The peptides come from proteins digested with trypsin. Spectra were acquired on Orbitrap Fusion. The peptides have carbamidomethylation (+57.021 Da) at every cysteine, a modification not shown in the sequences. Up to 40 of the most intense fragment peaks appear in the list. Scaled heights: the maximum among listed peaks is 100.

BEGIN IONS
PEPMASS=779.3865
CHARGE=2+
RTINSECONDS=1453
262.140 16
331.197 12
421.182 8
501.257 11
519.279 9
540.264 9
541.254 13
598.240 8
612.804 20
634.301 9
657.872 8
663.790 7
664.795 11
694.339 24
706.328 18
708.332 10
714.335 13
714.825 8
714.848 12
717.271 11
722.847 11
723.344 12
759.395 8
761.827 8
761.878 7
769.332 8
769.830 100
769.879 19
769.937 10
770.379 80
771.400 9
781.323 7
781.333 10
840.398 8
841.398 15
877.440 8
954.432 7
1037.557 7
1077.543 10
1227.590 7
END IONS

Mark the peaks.
331.197  y3
501.257  y5-18
519.279  y5
612.804  y11^2
634.301  y6
694.339  y12^2
706.328  b13^2
714.335  y13-17^2
722.847  y13^2
723.344  y13^2 M+1
770.379  precursor-18^2
877.440  y8
1077.543  y10
1227.590  b11

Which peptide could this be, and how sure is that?
LGYFTVDKDSTPSK (prob. 99%)